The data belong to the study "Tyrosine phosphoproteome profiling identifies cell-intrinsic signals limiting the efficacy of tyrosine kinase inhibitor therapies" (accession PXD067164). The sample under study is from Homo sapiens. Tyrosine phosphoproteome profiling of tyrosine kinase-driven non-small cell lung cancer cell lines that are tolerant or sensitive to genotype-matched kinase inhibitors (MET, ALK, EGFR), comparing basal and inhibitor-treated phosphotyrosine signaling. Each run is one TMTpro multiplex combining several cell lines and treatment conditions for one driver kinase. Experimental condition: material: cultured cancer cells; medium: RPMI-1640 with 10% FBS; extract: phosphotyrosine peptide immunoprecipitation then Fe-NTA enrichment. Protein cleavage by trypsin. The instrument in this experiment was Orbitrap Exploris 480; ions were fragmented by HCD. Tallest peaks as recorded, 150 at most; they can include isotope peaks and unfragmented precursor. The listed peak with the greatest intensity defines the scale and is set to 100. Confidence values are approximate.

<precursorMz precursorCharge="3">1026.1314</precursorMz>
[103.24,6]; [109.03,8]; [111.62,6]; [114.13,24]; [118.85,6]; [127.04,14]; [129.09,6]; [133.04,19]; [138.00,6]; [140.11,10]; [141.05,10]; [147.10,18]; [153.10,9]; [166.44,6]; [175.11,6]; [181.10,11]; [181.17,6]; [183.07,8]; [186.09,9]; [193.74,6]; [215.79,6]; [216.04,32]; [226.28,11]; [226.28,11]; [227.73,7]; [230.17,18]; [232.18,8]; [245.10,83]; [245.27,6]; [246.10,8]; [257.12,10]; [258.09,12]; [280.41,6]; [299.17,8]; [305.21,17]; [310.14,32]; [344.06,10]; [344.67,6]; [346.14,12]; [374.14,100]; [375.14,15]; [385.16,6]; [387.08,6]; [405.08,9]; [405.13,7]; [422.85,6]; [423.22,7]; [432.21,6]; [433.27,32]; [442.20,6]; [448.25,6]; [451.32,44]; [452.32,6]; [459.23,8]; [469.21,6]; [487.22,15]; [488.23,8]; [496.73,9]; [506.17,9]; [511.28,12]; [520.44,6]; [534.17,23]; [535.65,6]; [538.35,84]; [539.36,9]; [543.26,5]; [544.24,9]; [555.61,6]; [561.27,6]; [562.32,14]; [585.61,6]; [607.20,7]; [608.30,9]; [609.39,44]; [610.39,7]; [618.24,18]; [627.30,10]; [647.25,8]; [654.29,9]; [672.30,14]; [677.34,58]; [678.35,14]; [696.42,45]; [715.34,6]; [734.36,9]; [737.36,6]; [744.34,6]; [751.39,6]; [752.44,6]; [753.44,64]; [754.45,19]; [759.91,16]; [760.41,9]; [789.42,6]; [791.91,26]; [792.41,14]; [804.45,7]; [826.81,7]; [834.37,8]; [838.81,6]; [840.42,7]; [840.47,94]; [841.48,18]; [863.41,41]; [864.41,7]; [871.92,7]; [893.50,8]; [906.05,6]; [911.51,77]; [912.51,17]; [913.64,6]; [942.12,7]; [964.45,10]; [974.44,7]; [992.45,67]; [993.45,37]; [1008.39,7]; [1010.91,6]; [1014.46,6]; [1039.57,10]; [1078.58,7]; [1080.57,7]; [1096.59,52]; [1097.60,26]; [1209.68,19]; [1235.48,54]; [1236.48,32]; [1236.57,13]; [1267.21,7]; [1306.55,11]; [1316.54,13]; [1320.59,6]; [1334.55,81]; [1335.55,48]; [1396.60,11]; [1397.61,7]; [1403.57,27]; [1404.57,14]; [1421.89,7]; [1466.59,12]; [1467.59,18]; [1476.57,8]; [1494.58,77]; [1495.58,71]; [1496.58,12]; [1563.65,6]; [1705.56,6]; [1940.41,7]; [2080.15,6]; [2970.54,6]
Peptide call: (+304.21)-QEDGEEY(+79.97)VC(+57.02)PM(+15.99)ELGQASGSASK(+304.21) (confidence 0.99)
Elemental formula: C112[13C]14H201N28[15N]4O50PS2
Mass error: +0.8 ppm
Share of listed intensity explained: 72%
Bonds covered: 19 of 21
Interpreted peaks: 451.32 y(1), 538.35 y(2), 609.39 y(3), 696.42 y(4), 753.44 y(5), 840.47 y(6), 911.51 y(7), 1039.57 y(8), 1096.59 y(9), 1209.68 y(10), 791.91 y(13) 2+, 871.92 y(14) 2+, 433.27 b(1), 562.32 b(2), 677.34 b(3), 734.36 b(4), 863.41 b(5), 992.45 b(6), 1235.48 b(7), 1334.55 b(8), 1494.58 b(9), 893.50 y(7)-H2O, 511.28 y(8)-H2O 2+, 1078.58 y(9)-H2O, 759.91 y(13)-CH4SO 2+, 974.44 b(6)-H2O, 1316.54 b(8)-H2O, 1476.57 b(9)-H2O, 964.45 a(6), 1306.55 a(8), 1466.59 a(9), 186.09 internal-GQ, 245.10 internal-PM(+15.99), 257.12 internal-GQA, 258.09 internal-C(+57.02)P, 299.17 internal-LGQ, 374.14 internal-PM(+15.99)E, 405.13 internal-C(+57.02)PM(+15.99), 487.22 internal-PM(+15.99)EL, 534.17 internal-C(+57.02)PM(+15.99)E, 544.24 internal-PM(+15.99)ELG, 672.30 internal-PM(+15.99)ELGQ, 133.04 immonium C(cam), 216.04 immonium Y(ph), 305.21 whole tag, 246.10 internal-PM(+15.99) 13C, 375.14 internal-PM(+15.99)E 13C, 452.32 y(1) 13C, 488.23 internal-PM(+15.99)EL 13C, 539.36 y(2) 13C, 610.39 y(3) 13C, 678.35 b(3) 13C, 754.45 y(5) 13C, 760.41 y(13)-CH4SO 2+ 13C, 792.41 y(13) 2+ 13C, 841.48 y(6) 13C, 864.41 b(5) 13C, 912.51 y(7) 13C, 993.45 b(6) 13C, 1097.60 y(9) 13C, 1236.48 b(7) 13C, 1335.55 b(8) 13C, 1467.59 a(9) 13C, 1495.58 b(9) 13C, 1496.58 b(9) 13C2